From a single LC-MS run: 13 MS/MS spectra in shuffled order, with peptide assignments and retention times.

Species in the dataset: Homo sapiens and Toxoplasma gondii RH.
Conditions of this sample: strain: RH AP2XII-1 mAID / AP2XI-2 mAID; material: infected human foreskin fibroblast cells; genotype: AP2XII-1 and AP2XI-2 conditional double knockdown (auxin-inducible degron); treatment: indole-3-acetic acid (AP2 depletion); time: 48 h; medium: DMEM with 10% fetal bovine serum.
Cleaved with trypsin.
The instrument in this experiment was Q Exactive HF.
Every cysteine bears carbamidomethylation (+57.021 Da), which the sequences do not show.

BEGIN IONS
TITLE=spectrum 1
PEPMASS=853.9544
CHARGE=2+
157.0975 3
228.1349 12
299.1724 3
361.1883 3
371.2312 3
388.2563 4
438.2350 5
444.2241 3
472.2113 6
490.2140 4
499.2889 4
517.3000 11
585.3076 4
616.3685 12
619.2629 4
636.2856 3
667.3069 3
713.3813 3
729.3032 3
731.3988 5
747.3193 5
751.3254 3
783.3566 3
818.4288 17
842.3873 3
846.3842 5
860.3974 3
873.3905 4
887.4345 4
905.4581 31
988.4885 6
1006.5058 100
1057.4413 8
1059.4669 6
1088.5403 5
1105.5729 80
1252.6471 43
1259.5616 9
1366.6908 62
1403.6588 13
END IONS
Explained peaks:
y9+ 1006.5058
y10+ 1105.5729
y12+ 1366.6908
y11+ 1252.6471
y8+ 905.4581
y7+ 818.4288
y5+ 616.3685
b3+ 228.1349
y4+ 517.3000
y9-H2O+ 988.4885
y6+ 731.3988
b5-NH3+ 438.2350
y10-NH3+ 1088.5403
b6-NH3+ 585.3076
y4-H2O+ 499.2889
y3+ 388.2563
int. NFV 361.1883
y3-NH3+ 371.2312
b2+ 157.0975
y6-H2O+ 713.3813
y8-H2O++ 444.2241
int. AIN 299.1724
Candidates, best first:
  GVAINFVTSSDVEQLK (secure)
RT (min): 156.1

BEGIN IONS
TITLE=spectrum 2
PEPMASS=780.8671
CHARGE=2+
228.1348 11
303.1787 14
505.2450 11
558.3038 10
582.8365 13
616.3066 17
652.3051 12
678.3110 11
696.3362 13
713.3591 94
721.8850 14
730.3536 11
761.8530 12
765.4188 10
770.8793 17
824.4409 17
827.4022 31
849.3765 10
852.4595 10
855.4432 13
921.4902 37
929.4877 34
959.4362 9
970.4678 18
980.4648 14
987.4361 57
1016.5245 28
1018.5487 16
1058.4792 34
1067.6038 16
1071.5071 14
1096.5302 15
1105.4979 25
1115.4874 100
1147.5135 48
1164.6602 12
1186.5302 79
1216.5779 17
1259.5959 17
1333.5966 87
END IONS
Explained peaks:
y11+ 1115.4874
y7+ 713.3591
y13+ 1333.5966
y12+ 1186.5302
y9+ 987.4361
y10+ 1058.4792
y8+ 827.4022
y6+ 616.3066
y3+ 303.1787
y7-NH3+ 696.3362
b2+ 228.1348
Candidates, best first:
  VQFAGACNPPTDAGR (secure)
RT (min): 53.0

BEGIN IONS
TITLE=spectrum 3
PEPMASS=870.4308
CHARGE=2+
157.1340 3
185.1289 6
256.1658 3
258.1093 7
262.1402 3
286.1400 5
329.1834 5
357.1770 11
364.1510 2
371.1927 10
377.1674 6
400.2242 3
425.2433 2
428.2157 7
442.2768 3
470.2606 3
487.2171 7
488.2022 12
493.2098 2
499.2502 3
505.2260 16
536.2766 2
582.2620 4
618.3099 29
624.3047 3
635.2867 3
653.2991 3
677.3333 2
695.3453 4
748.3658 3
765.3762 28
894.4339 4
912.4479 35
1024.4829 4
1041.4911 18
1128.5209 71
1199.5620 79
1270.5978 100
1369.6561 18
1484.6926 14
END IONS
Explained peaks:
y11+ 1270.5978
y10+ 1199.5620
y9+ 1128.5209
y7+ 912.4479
y5+ 618.3099
y6+ 765.3762
y8+ 1041.4911
y12+ 1369.6561
y4+ 505.2260
y13+ 1484.6926
y4-NH3+ 488.2022
int. LQD 357.1770
b4+ 371.1927
y4-H2O+ 487.2171
int. AAD 258.1093
b2+ 185.1289
y3+ 377.1674
int. VAAS 329.1834
int. ADV 286.1400
y7-H2O+ 894.4339
b5+ 470.2606
a2+ 157.1340
y2+ 262.1402
b3+ 256.1658
int. SEF 364.1510
Candidates, best first:
  IAADVAASEFFLQDDK (secure)
RT (min): 179.3

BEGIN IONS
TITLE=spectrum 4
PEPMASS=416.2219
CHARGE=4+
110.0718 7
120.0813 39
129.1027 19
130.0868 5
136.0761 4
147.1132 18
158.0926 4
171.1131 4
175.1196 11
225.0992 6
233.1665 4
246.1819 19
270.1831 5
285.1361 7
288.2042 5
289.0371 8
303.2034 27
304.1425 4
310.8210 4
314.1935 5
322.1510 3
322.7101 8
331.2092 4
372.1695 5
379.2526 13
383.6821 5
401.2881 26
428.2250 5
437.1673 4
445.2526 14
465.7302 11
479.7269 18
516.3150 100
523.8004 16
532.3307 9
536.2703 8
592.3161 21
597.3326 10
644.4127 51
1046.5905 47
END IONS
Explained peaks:
y4+ 516.3150
y5+ 644.4127
y9+ 1046.5905
imm F 120.0813
y3+ 401.2881
y9++ 523.8004
y6++ 379.2526
y1+ 175.1196
y10++ 597.3326
y5++ 322.7101
imm H 110.0718
int. HF 285.1361
int. SH 225.0992
int. SHF 372.1695
y2+ 288.2042
y5-NH3++ 314.1935
int. PSH-H2O 304.1425
int. FSSD 437.1673
y1-NH3+ 158.0926
int. PSH 322.1510
Candidates, best first:
  FPSHFSSDLKDLLR (secure)
RT (min): 171.2

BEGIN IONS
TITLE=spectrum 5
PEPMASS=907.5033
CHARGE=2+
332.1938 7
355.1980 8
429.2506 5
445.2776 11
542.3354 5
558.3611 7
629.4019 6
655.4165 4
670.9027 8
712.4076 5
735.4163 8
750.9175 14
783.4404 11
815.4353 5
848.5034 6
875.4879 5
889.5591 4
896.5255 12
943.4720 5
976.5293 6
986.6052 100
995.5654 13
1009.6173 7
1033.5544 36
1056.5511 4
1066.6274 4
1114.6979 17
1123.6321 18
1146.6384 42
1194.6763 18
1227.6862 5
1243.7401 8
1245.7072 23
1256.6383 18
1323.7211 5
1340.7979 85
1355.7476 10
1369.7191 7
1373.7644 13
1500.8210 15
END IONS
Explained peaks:
y10+ 986.6052
y13+ 1340.7979
b11+ 1256.6383
y11+ 1114.6979
y14+ 1500.8210
y14++ 750.9175
y5+ 445.2776
int. PEK 355.1980
y12+ 1243.7401
y13++ 670.9027
y4+ 332.1938
b12+ 1369.7191
y6+ 558.3611
y7+ 629.4019
int. PFLAI 542.3354
int. PEKPFL 712.4076
y15++ 815.4353
int. PFLA 429.2506
y9+ 889.5591
int. PFLAIL 655.4165
Candidates, best first:
  ALECPEKPFLAILGGAK (secure)
RT (min): 218.3

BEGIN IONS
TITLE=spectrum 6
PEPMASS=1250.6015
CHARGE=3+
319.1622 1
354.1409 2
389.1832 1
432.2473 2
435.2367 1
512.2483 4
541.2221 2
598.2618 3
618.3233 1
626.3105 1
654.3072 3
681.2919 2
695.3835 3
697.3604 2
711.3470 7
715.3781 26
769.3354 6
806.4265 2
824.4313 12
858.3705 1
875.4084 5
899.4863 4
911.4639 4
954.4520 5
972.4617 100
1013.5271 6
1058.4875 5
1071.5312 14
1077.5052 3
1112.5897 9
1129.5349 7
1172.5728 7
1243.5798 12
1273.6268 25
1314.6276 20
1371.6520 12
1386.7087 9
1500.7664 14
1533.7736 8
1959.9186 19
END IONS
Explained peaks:
y8+ 972.4617
y6+ 715.3781
y11+ 1273.6268
b12+ 1314.6276
y9+ 1071.5312
b7+ 824.4313
b11+ 1243.5798
y12+ 1386.7087
y13+ 1533.7736
b10+ 1129.5349
b6+ 711.3470
y10+ 1172.5728
int. PCPWLD 769.3354
y8-H2O+ 954.4520
y7+ 875.4084
b8+ 911.4639
int. PWLD 512.2483
int. PCPWL 654.3072
b5+ 598.2618
b7-H2O+ 806.4265
int. PCPW 541.2221
y4+ 432.2473
b3+ 354.1409
y3+ 319.1622
y5+ 618.3233
Candidates, best first:
  HSEPFLLSM(ox)ANAGPNTNGSQFFITTVPCPWLDGK (secure)
RT (min): 284.9

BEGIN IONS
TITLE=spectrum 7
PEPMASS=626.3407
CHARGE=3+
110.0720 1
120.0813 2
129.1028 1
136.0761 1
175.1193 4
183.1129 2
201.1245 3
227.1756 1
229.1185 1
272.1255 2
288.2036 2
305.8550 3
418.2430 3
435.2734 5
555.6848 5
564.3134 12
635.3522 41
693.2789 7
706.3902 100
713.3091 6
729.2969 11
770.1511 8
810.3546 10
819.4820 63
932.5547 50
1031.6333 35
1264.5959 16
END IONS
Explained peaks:
y6+ 706.3902
y7+ 819.4820
y8+ 932.5547
y5+ 635.3522
y9+ 1031.6333
y4+ 564.3134
b8-H2O+ 729.2969
y3+ 435.2734
y1+ 175.1193
y3-NH3+ 418.2430
a2+ 201.1245
imm F 120.0813
int. VGD 272.1255
y2+ 288.2036
int. LL 227.1756
b2+ 229.1185
Candidates, best first:
  EVGDGTTSVVLLAAEFLR (secure)
RT (min): 355.4

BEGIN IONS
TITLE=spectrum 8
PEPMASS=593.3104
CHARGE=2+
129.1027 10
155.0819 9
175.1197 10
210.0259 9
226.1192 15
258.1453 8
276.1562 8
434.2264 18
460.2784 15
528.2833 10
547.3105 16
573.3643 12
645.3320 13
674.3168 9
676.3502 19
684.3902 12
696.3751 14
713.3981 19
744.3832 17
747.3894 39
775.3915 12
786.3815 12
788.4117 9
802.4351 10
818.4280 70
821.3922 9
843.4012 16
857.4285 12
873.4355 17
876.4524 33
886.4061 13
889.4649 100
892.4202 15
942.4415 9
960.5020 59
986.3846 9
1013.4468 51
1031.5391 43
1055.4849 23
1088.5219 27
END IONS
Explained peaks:
y9+ 889.4649
y8+ 818.4280
y10+ 960.5020
y11+ 1031.5391
y7+ 747.3894
y6+ 676.3502
y4+ 434.2264
y5+ 547.3105
b3+ 226.1192
y1-H2O+ 129.1027
b2+ 155.0819
y2+ 276.1562
y2-H2O+ 258.1453
Candidates, best first:
  GPAAAAAELTGEK (secure)
RT (min): 56.8

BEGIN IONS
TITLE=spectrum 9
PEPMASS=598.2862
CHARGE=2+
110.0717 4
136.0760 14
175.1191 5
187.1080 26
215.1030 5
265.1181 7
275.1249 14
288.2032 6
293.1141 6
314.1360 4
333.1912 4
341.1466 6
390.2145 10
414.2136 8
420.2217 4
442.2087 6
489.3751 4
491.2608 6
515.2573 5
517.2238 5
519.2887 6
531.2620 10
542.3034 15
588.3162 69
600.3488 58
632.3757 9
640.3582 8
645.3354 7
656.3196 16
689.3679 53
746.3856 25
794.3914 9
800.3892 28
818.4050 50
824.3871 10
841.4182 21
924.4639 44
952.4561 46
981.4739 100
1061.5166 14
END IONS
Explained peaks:
y8+ 981.4739
y5+ 588.3162
y6+ 689.3679
y7+ 818.4050
y7-H2O+ 800.3892
a2+ 187.1080
imm Y 136.0760
y3+ 390.2145
int. YE-CO 265.1181
int. YE 293.1141
int. PTGW 442.2087
y4+ 491.2608
b2+ 215.1030
y2+ 333.1912
Candidates, best first:
  DVYETPTGWK (secure)
RT (min): 64.5

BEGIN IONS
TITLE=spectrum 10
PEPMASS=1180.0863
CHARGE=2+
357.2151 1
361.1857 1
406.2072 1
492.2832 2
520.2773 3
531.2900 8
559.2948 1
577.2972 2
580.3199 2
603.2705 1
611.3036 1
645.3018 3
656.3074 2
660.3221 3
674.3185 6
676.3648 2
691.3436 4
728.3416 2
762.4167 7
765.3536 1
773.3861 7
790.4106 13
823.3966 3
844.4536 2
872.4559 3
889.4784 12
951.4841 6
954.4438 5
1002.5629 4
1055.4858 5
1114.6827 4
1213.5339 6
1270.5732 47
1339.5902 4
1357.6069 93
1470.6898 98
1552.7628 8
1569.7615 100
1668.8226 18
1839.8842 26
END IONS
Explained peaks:
y15+ 1569.7615
y14+ 1470.6898
y13+ 1357.6069
y12+ 1270.5732
y18+ 1839.8842
y16+ 1668.8226
b7+ 790.4106
b8+ 889.4784
y5+ 531.2900
a7+ 762.4167
b7-NH3+ 773.3861
b6-NH3+ 674.3185
y8+ 954.4438
y9+ 1055.4858
b6+ 691.3436
y13-H2O+ 1339.5902
b9+ 1002.5629
b4+ 520.2773
y7+ 823.3966
b8-NH3+ 872.4559
b5+ 577.2972
a4+ 492.2832
y3+ 361.1857
b5-H2O+ 559.2948
b3+ 357.2151
Candidates, best first:
  KDLYGNVVLSGGTTMYEGIGER (secure)
RT (min): 146.9

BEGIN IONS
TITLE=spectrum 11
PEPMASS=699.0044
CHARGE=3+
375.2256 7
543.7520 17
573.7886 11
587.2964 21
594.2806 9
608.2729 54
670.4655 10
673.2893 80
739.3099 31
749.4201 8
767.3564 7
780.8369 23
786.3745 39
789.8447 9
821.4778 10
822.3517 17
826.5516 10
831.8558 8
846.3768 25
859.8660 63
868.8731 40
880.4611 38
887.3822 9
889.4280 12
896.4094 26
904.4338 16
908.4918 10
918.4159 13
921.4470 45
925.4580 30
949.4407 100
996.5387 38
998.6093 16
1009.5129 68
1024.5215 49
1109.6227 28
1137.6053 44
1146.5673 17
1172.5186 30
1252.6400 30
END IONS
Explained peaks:
b8+ 949.4407
b6+ 673.2893
y9+ 1009.5129
b15-H2O++ 859.8660
b10++ 608.2729
a8+ 921.4470
b15++ 868.8731
b7+ 786.3745
y8+ 880.4611
b12++ 739.3099
y15-NH3++ 846.3768
b13-H2O++ 780.8369
b9++ 543.7520
y10+ 1146.5673
b16++ 918.4159
y10++ 573.7886
b13++ 789.8447
b14-NH3++ 831.8558
y7+ 749.4201
Candidates, best first:
  TREGNDLYHEMMTTGVIK (secure)
RT (min): 129.4

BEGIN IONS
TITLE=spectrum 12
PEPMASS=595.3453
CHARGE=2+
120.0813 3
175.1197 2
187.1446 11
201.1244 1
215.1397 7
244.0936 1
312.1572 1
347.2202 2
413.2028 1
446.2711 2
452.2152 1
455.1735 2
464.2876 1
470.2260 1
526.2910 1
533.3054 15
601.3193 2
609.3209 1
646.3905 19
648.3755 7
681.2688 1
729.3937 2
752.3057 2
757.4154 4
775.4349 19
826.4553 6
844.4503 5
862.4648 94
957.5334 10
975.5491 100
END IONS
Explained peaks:
y9+ 975.5491
y8+ 862.4648
y6+ 646.3905
y7+ 775.4349
y5+ 533.3054
a2+ 187.1446
y9-H2O+ 957.5334
b2+ 215.1397
y8-H2O+ 844.4503
y7-H2O+ 757.4154
y4+ 446.2711
y1+ 175.1197
int. LS 201.1244
b5-H2O+ 526.2910
Candidates, best first:
  TLLSEISALSR (secure)
RT (min): 212.0

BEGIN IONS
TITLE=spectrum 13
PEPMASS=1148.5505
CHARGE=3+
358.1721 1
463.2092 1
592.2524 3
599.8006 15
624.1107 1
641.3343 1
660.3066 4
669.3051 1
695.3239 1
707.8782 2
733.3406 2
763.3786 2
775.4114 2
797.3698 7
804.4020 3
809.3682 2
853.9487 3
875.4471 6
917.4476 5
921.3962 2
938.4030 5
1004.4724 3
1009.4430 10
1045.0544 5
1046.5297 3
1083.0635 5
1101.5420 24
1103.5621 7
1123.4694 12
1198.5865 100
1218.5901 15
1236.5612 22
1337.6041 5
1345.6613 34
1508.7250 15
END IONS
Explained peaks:
y10+ 1198.5865
y11+ 1345.6613
y9+ 1101.5420
b12+ 1236.5612
y12+ 1508.7250
y10++ 599.8006
b11+ 1123.4694
b9+ 1009.4430
b15++ 797.3698
y7+ 875.4471
b8+ 938.4030
b13+ 1337.6041
y16-NH3++ 917.4476
b13-H2O++ 660.3066
y8+ 1004.4724
y6+ 804.4020
y4+ 592.2524
b14++ 733.3406
b7+ 809.3682
y3+ 463.2092
b6+ 695.3239
b13++ 669.3051
int. TQQ 358.1721
Candidates, best first:
  HTNVQDNEAGGITQQIGATYFPPEALVEQCR (secure)
RT (min): 205.3